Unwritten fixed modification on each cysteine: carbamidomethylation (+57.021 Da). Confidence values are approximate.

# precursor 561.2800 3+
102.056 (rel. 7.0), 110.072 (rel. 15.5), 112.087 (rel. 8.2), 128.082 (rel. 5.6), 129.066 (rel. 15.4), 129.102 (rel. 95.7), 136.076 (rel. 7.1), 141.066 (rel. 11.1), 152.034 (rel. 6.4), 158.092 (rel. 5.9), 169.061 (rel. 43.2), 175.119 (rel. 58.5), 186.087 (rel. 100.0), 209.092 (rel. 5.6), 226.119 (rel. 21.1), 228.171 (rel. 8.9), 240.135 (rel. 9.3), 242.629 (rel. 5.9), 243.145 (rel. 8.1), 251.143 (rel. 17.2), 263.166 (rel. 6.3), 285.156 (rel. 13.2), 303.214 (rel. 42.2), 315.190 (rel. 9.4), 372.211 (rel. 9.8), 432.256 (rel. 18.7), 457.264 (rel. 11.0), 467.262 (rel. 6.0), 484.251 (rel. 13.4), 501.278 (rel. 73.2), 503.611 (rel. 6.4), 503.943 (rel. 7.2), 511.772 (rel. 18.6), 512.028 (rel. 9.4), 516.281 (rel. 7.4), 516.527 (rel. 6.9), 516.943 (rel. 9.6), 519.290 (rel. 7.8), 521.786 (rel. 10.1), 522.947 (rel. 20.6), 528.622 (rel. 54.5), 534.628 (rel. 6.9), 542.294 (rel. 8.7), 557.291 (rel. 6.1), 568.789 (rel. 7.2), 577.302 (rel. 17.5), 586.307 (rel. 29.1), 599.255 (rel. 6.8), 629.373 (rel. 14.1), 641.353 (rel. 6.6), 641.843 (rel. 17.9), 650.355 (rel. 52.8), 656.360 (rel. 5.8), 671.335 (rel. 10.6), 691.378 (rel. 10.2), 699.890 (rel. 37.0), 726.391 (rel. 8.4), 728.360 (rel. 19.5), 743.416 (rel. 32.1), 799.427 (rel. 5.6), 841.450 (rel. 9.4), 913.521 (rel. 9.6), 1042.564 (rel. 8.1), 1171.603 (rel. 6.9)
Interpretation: GQVKEEGINKS[Phospho]EKR (firm)
Modified residues: phosphorylation on S11
Intensity explained: 64%
Backbone bonds with an ion: 9 of 13
Matched peaks:
y1 175.119
y2 303.214
y3 432.256
y4 599.255
b2 186.087
b3 285.156
b5 542.294
b6 671.335
b7 728.360
y4-98 501.278
y4-98(2+) 251.143
y5-98 629.373
y5-98(2+) 315.190
y6-98 743.416
y6-98(2+) 372.211
y8-98 913.521
y8-98(2+) 457.264
y9-98 1042.564
y9-98(2+) 521.786
y10-98 1171.603
y10-98(2+) 586.307
y11-98(2+) 650.355
y12-98(2+) 699.890
b2-17 169.061
a2 158.092
precursor-98(3+) 528.622
int. VK 228.171
int. NK 243.145
Imm-E 102.056
Imm-R-17 112.087

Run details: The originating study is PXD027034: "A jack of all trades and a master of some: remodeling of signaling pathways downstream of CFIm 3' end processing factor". Taxon: Homo sapiens. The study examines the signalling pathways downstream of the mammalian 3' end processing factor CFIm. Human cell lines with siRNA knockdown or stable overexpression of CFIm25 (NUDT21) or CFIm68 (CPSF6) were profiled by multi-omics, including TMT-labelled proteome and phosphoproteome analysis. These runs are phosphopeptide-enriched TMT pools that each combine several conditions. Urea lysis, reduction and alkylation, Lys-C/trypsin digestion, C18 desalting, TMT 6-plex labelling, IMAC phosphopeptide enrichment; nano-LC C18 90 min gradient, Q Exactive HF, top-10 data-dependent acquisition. Recorded for this sample: material: cultured cells (cell line). Run on Q Exactive HF.